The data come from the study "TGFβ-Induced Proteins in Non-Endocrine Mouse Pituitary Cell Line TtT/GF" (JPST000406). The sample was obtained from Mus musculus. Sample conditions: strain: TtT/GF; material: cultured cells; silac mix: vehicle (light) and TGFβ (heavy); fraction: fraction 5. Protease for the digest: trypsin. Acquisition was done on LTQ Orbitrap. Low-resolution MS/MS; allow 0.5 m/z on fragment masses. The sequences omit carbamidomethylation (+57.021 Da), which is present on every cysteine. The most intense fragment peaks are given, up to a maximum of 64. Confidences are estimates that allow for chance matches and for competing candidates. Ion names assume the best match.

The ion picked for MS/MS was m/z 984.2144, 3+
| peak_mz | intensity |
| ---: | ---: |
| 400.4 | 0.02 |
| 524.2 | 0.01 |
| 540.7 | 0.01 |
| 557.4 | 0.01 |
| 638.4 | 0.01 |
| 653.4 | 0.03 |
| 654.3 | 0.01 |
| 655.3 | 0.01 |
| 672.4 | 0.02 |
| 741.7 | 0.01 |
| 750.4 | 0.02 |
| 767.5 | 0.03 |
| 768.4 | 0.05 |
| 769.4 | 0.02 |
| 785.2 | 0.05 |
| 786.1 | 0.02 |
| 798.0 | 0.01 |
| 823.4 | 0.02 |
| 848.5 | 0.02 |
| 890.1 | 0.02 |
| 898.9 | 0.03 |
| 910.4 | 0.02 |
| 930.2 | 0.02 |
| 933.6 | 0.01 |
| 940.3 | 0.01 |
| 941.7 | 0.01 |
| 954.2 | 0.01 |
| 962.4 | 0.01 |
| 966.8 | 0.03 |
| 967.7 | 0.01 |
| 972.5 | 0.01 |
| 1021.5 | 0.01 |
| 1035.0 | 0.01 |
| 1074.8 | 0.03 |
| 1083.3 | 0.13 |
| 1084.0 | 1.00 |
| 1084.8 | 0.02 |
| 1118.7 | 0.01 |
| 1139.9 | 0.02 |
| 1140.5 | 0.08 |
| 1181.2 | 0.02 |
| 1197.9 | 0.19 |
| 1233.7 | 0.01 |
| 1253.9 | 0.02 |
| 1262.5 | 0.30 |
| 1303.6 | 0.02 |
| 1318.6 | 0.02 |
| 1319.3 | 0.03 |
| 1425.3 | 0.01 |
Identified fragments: y6+ = 653.4 | y6+ M+1 = 654.3 | b6+ = 672.4 | b7-H2O+ = 767.5 | b7-NH3+ = 768.4 | b7-NH3+ M+1 = 769.4 | b7+ = 785.2 | b7+ M+1 = 786.1 | b16-H2O++ = 898.9 | y20++ = 1084.0 | y22++ = 1197.9 | y23++ = 1262.5 | y24++ = 1318.6
Candidates:
1. ISNIEDLPPLYTLNK[Label:13C(6)]PLLSGISNAEAR[Label:13C(6)] (confident)
Modified residues: a heavy SILAC label on K15 and a heavy SILAC label on R27 | Molecular formula: C119[13C]12H216N34O42 | Calculated monoisotopic mass: 2949.6214 Da | Matched intensity: 70% | Bond coverage: 6 of 26 | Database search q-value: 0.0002 | From protein: Double-stranded RNA-specific editase 1 (Adarb1, Q91ZS8) | Location: 574-600 | Taxon: Mus musculus | Order taken from the database: I1-N3, P8-I21, S22-R27